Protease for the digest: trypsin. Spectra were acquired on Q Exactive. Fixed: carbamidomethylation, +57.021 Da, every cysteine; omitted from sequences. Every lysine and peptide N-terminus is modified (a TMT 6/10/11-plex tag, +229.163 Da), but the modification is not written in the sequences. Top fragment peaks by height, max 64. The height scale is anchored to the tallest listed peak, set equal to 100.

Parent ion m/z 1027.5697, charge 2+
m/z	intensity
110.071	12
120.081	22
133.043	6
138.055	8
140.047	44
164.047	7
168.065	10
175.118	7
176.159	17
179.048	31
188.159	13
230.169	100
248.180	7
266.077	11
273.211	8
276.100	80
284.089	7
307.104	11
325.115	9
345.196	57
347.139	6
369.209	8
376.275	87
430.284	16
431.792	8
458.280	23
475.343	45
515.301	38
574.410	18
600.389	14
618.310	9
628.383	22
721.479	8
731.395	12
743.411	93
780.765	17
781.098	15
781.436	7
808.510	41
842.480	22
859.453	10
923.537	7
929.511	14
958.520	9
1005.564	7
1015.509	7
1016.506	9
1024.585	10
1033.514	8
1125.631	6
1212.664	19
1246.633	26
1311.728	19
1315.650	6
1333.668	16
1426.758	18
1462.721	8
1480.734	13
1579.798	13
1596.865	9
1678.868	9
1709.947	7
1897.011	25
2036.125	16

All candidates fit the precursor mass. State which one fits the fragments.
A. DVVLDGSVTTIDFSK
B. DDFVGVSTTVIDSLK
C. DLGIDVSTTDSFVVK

Answer: C, DLGIDVSTTDSFVVK. Counting the matched b and y ions gives 4 for A, 4 for B and 25 for C.

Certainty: high, 99%
Fragment ions:
Imm-F: 120.081
intact tag: 230.169
b1: 345.196
y1: 376.275
a2: 430.284
b2: 458.280
y2: 475.343
b3: 515.301
y3: 574.410
a4: 600.389
b4: 628.383
y4: 721.479
b5: 743.411
y5: 808.510
b6: 842.480
y6: 923.537
b7: 929.511
y7: 1024.585
y8: 1125.631
y9: 1212.664
b10: 1246.633
y10: 1311.728
b11-H2O: 1315.650
b11: 1333.668
y11: 1426.758
b12-H2O: 1462.721
b12: 1480.734
b13: 1579.798
y13: 1596.865
b14: 1678.868
y14: 1709.947